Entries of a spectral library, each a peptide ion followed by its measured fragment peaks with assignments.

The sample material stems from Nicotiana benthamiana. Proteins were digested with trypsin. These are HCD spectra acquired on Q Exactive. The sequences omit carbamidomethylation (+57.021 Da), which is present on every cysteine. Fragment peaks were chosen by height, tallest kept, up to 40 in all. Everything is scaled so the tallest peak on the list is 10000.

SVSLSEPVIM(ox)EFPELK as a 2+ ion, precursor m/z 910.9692
159.113 (2825) "a2"
173.128 (1516) "int(SL-CO)"
175.118 (1182)
187.108 (3550) "b2"
197.128 (1816) "int(PV)"
201.124 (1887) "int(SL)"
217.081 (980) "int(SE)"
219.150 (1083)
227.103 (970) "int(EP)"
228.135 (963)
256.129 (3762) "b3-H2O"
260.196 (926) "y2"
270.145 (1248)
274.140 (2642) "b3"
344.196 (2827)
348.192 (995)
362.206 (1168)
369.212 (1587) "b4-H2O"
433.280 (1021)
454.193 (1320)
461.276 (1832)
486.292 (4434) "y4"
609.823 (2351) "y10++"
633.365 (1655) "y5"
733.359 (1366) "int(PVIM(ox)EF)"
762.399 (1193) "y6"
901.454 (5479)
1022.521 (1976) "y8"
1030.498 (2469)
1145.531 (2844)
1154.651 (5522) "y10-CH4SO"
1178.569 (1025)
1193.556 (2262)
1218.643 (10000) "y10"
1246.579 (5049)
1299.685 (1078)
1347.669 (1637)
1359.666 (3440)
1370.725 (1862) "y12-CH4SO"
1434.714 (2981) "y12"
Match probability: 99%

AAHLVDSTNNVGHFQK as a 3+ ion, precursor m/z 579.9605
167.055 (2140)
175.119 (1201)
185.164 (1196)
195.087 (1136) "int(GH)"
216.098 (1240) "int(TN)"
223.154 (1057) "int(HL-CO)"
249.159 (2487)
251.102 (2059)
251.149 (1627) "int(HL)"
258.145 (1134) "y2-NH3"
262.128 (1088) "b3-H2O"
274.186 (2051)
280.139 (6558) "b3"
342.155 (1211) "int(GHF)"
355.069 (1458)
357.068 (1770)
393.224 (3757) "b4"
422.239 (2659) "y3"
470.215 (1094) "int(GHFQ)"
472.266 (2220)
475.003 (1515)
492.292 (2666) "b5"
533.269 (1715)
559.301 (1627) "y4"
561.322 (2100)
607.318 (2798) "b6"
616.319 (10000) "y5"
694.350 (2339) "b7"
715.388 (2832) "y6"
717.423 (1669)
753.347 (2432)
759.379 (1279)
777.386 (1306) "b8-H2O"
795.399 (1209) "b8"
829.431 (2502) "y7"
864.395 (1037)
881.408 (3296)
909.435 (1884) "b9"
943.512 (4053)
1023.483 (2169) "b10"
Match probability: 99%

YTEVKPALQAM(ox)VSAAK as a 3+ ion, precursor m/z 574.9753
169.097 (1861) "int(PA)"
175.119 (1846)
192.102 (8051)
200.139 (1093) "y2-H2O"
201.123 (1444) "y2-NH3"
204.134 (1015)
218.150 (1345) "y2"
228.171 (2451) "int(VK)"
231.097 (3189) "int(TE)"
237.123 (7883) "a2"
247.108 (2504) "b2-H2O"
265.118 (4293) "b2"
289.187 (990) "y3"
330.168 (1101) "int(TEV)"
376.151 (1432) "b3-H2O"
376.218 (2094) "y4"
447.186 (1377)
475.294 (1803)
551.800 (2602) "y11++"
553.780 (1068)
557.297 (1963)
583.848 (1056) "y12-CH4SO++"
593.294 (3920)
615.849 (3040) "y12++"
622.325 (1760) "y6"
629.365 (2807) "y7-CH4SO"
693.360 (4878) "y7"
720.897 (1599) "y14-H2O++"
729.903 (1546) "y14++"
748.438 (1249)
757.421 (1167) "y8-CH4SO"
780.426 (1917) "y15++"
804.397 (947) "y8-NH3"
821.419 (2311) "y8"
902.503 (1110) "b8"
934.510 (1087) "y9"
949.494 (2864)
1038.593 (5393) "y11-CH4SO"
1085.570 (1339) "y11-NH3"
1102.592 (10000) "y11"
Match probability: 99%

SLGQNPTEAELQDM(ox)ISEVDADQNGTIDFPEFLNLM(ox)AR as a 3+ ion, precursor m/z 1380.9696
246.155 (1134) "y2"
393.190 (1333) "y3"
483.220 (820) "b5-NH3"
500.247 (1409) "b5"
506.275 (1249) "y4"
570.360 (1165)
620.320 (2188) "y5"
627.825 (608)
692.361 (733)
733.404 (1571) "y6"
792.349 (655)
816.473 (826) "y7-CH4SO"
827.385 (1316) "b8"
880.470 (1615) "y7"
881.458 (762)
898.424 (891) "b9"
965.467 (696)
1009.493 (694) "y8"
1027.470 (1503) "b10"
1042.567 (3601) "y9-CH4SO"
1106.562 (10000) "y9"
1135.563 (564)
1140.552 (1131) "b11"
1189.635 (1193) "y10-CH4SO"
1251.593 (632) "b12-NH3"
1253.627 (3040) "y10"
1268.603 (934) "b12"
1304.669 (1506) "y11-CH4SO"
1305.654 (1366)
1368.660 (6045) "y11"
1417.763 (598)
1481.750 (2300) "y12"
1530.680 (776) "b14"
1582.794 (668) "y13"
1639.797 (1478) "y14"
1643.758 (1141) "b15"
1753.837 (1075) "y15"
1958.927 (642) "b18"
1959.957 (553)
2182.986 (790) "y19"
Match probability: 99%